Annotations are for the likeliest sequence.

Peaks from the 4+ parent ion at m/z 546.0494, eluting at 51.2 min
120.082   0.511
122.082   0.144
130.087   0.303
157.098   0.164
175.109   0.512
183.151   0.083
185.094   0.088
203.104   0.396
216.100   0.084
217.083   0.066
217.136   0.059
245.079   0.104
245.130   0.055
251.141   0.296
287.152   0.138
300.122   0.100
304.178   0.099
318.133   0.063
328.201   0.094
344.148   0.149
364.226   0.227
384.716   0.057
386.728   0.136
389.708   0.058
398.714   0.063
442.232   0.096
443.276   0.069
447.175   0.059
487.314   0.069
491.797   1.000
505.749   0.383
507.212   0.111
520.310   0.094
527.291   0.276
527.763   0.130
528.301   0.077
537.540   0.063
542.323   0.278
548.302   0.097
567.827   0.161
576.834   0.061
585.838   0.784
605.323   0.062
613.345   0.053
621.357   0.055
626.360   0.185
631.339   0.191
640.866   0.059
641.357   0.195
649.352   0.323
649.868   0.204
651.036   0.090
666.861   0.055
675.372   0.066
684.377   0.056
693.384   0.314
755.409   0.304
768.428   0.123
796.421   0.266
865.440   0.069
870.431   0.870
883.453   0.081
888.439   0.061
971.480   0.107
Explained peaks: 120.082 imm. F, 157.098 int. VG, 216.100 int. SQ, 217.136 int. PF-CO, 245.130 int. PF, 287.152 b2-NH3, 304.178 b2, 328.201 y9+++, 386.728 y7++, 389.708 b6-H2O++, 398.714 b6++, 442.232 b7++, 487.314 y4, 491.797 y9++, 520.310 a4, 542.323 y10++, 548.302 b4, 576.834 y11-H2O++, 585.838 y11++, 621.357 a5, 631.339 b5-H2O, 640.866 y12-H2O++, 641.357 y12-NH3++, 649.352 b5, 649.868 y12++, 684.377 y13-H2O++, 693.384 y13++, 768.428 a6, 796.421 b6, 865.440 b7-H2O, 883.453 b7
First choice: FRPFTFSQSTPIGLDRVGR
Chance of being right: 99%
Also possible: nothing close
Molecular formula: C99H153N29O27
Explained intensity: 50%
Protein: Spermatogenesis-associated protein 13 (SPATA13, Q96N96)
Taxon: Homo sapiens
Precursor neutral mass: 2180.168 Da

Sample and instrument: This one is from Homo sapiens. Proteolytic enzyme: trypsin. The fragmentation method was HCD.